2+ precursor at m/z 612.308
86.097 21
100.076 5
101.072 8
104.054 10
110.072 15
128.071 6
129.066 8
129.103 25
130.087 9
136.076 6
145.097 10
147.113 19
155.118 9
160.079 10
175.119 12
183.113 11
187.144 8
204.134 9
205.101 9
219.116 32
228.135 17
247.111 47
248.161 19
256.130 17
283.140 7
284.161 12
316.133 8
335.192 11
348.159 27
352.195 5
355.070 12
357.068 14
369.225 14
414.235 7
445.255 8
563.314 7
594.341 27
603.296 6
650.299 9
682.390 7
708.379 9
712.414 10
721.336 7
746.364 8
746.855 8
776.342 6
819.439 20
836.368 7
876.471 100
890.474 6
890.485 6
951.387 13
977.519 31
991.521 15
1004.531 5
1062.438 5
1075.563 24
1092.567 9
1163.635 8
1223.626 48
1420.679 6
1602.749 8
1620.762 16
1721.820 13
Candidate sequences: {"MTTAHYAISTK": 0.99}
Modified residues: none
Elemental formula: C53H86N14O17S
Calculated mass: 1222.6016 Da
Source protein: General stress protein FMN-binding split barrel domain-containing protein (SMACR_00802, A0A8S8ZZU6)
Residues: 213-223
Protein's organism: Sordaria macrospora
Observed mass: 1222.601 Da
Order taken from the database: H5-A7
Peak annotations:
- y1, 147.113
- y2, 248.161
- y3, 335.192
- y7, 819.439
- y8, 890.474
- y9, 991.521
- y10, 1092.567
- b7, 776.342
- y1-H2O, 129.103
- y1-NH3, 130.087
- b3-H2O, 316.133
- a2, 205.101
- immonium L/I, 86.097
- immonium M, 104.054
- immonium H, 110.072
- immonium Y, 136.076

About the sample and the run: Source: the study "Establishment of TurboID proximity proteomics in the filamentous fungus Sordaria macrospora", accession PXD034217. The specimen is from Sordaria macrospora. The sample: material: mycelium; medium: Sordaria Westergaard's medium with 50 nM biotin and 40 mg/L arginine; time: 4 days growth; treatment: biotin boost 10 µM, 30 min; extract: biotin affinity purification (Strep-Tactin). Digestion: trypsin. MS used: Q Exactive HF. Fragment peaks have been charge-reduced to 1+ wherever their charge could be determined.